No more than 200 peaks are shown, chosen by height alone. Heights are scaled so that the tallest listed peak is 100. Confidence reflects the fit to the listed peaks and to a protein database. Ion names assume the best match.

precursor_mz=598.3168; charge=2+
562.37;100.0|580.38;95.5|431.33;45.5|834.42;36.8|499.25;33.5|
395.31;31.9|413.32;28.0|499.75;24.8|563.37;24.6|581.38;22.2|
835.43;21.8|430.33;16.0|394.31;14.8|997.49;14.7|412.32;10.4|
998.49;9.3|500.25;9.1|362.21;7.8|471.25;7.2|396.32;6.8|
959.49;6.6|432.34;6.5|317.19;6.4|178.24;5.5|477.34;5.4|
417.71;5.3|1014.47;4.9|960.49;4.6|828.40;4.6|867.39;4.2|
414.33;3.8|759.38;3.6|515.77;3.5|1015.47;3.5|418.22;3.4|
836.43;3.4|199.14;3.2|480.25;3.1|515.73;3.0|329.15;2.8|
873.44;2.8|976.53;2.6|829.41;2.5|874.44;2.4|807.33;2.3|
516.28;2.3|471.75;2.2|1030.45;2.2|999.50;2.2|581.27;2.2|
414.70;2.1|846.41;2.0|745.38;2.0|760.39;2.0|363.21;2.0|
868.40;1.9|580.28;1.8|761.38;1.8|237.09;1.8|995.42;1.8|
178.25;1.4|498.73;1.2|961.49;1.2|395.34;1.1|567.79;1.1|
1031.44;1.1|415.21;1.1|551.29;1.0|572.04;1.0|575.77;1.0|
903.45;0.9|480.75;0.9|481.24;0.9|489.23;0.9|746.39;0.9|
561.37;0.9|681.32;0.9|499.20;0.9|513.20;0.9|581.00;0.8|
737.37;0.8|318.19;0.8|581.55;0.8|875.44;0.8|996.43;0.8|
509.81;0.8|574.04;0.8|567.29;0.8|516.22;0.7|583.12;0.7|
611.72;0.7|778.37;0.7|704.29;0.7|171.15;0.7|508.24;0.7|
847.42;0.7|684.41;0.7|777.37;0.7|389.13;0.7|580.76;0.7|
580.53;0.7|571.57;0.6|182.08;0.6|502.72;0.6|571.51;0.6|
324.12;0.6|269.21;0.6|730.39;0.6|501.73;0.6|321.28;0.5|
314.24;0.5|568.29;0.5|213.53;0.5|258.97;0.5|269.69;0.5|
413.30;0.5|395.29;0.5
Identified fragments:
- 551.29: y4
- 737.37: y5 +W
- 834.42: y6 +P
- 417.71: y6(2+)
- 997.49: y7 +Y
- 499.25: y7(2+)
- 199.14: b2 +VV
- 362.21: b3 +Y
- 171.15: a2
- 363.21: b3 13C
- 418.22: y6(2+) 13C
- 499.75: y7(2+) 13C
- 500.25: y7(2+) 13C2
- 835.43: y6 13C
- 836.43: y6 13C2
- 998.49: y7 13C
- 999.50: y7 13C2
Potential peptides: {"VVYPWTQRF": "90%"}
Cleavages seen: 4 of 8
Precursor neutral mass: 1194.619 Da

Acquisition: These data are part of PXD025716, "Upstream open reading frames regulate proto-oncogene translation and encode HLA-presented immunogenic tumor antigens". Biological source: Homo sapiens. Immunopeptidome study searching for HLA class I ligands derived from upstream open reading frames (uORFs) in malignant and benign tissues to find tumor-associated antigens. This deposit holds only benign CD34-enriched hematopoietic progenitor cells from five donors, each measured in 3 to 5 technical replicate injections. The sample: material: CD34-enriched hematopoietic progenitor cells from mobilized blood; clinical group: benign (no hematological malignancy); extract: HLA class I peptides (W6/32 immunoaffinity); method: nano-LC-MS/MS, Orbitrap Fusion Lumos, CID, positive. Protease: none. How were the ions fragmented? By CID.